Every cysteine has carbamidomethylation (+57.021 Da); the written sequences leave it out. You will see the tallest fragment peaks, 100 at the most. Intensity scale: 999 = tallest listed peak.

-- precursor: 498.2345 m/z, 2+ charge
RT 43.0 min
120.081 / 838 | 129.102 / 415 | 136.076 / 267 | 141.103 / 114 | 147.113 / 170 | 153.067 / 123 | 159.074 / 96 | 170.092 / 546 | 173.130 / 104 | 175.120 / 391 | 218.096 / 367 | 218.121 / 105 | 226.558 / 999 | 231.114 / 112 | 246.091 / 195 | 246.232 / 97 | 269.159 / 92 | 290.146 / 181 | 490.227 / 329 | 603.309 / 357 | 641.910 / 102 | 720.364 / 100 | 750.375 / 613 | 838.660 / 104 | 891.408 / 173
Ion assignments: 175.120: y1, 290.146: y2, 490.227: y4, 603.309: y5, 750.375: y6, 246.091: b2, 218.096: a2, 120.081: Imm-F
Putative peptide: NMFLAEDR
Posterior probability: 99%
Modifications: none; Calculated mass: 994.4542 Da; Precursor mass error: +0.2 ppm; Explained intensity: 47%; Bonds covered: 5 of 7; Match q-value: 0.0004; Stretches of unproven order: N1-M2, A5-E6

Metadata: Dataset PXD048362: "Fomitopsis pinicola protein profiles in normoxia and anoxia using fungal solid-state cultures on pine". The sample was obtained from Fomitopsis pinicola. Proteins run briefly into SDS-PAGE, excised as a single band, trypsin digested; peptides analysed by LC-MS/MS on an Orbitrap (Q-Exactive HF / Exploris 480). Protease for the digest: trypsin. MS/MS acquired on Orbitrap Exploris 480.